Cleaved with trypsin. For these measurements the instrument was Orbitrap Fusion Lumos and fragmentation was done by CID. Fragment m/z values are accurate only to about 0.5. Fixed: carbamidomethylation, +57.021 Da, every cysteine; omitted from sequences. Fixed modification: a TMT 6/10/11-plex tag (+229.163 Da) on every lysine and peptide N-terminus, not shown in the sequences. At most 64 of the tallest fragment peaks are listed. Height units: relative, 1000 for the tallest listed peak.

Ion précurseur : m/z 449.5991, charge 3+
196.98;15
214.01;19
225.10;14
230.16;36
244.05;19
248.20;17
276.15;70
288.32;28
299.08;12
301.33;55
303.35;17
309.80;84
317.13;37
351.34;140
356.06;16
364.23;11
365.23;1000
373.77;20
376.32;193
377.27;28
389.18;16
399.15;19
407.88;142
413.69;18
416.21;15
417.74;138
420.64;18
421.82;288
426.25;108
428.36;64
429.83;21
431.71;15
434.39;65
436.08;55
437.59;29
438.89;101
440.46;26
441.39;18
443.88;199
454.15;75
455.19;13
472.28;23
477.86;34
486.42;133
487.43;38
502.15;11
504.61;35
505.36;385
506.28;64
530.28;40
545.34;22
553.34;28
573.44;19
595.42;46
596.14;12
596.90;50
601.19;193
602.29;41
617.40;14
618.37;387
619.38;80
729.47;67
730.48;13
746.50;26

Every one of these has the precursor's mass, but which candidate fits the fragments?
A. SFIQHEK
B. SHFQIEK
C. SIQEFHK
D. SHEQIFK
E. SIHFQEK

Answer: B (SHFQIEK). Ion types: b and y; matched: 5 for A, 14 for B, 4 for C, 5 for D and 6 for E.

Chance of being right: 0.99
Interpreted peaks: 365.23 b4^2, 618.37 y3, 505.36 y2, 421.82 b5^2, 443.88 p-18^3, 601.19 b3, 376.32 y1, 486.42 b6^2, 426.25 a2, 309.80 y3^2, 619.38 y3 isotope, 454.15 b2, 506.28 y2 isotope, 602.29 b3 isotope, 317.13 b1, 377.27 y1 isotope, 746.50 y4, 455.19 b2 isotope